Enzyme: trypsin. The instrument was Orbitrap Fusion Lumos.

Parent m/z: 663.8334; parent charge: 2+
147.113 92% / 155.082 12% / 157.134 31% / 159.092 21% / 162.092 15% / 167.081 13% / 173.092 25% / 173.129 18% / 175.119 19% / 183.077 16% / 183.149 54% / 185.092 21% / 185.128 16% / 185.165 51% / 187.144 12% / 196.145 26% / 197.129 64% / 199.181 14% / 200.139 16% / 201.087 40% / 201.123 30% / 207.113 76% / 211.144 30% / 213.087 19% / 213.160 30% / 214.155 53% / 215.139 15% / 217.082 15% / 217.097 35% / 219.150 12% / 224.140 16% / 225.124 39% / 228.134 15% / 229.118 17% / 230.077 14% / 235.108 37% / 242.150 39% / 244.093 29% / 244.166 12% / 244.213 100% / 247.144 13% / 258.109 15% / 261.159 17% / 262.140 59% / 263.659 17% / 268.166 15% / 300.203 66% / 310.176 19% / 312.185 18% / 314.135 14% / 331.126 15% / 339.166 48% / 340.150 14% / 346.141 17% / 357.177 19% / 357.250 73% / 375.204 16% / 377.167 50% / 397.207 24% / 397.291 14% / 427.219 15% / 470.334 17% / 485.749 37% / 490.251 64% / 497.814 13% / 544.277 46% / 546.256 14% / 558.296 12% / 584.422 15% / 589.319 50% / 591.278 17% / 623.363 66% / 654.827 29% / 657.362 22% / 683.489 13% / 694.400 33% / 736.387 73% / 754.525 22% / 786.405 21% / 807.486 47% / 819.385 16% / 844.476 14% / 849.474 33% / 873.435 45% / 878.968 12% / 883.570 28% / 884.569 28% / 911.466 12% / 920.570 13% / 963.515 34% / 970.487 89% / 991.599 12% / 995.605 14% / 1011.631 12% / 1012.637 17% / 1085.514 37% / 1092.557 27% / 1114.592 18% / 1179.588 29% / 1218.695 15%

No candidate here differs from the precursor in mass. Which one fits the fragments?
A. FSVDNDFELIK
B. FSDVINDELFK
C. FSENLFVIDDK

C, i.e. FSENLFVIDDK. How many b and y ions does each candidate match? 4 for A, 4 for B and 12 for C.

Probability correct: 99%
Peak annotations: y(1) = 147.113, a(2) = 207.113, b(2)-H2O = 217.097, b(2) = 235.108, y(2) = 262.140, int. SEN = 331.126, b(3)-H2O = 346.141, int. NLF = 375.204, y(3) = 377.167, y(4) = 490.251, y(5) = 589.319, b(5) = 591.278, p-H2O²⁺ = 654.827, y(6) = 736.387, y(7) = 849.474, y(8) = 963.515, y(9) = 1092.557, y(10) = 1179.588
Looks chimeric with: QLDPSEIFSYK (2+, m/z 663.83): b(2) = 242.150, y(2) = 310.176, b(3) = 357.177, y(3) = 397.207, y(4) = 544.277, y(5) = 657.362, y(6) = 786.405, y(7) = 873.435, y(8) = 970.487, y(9) = 1085.514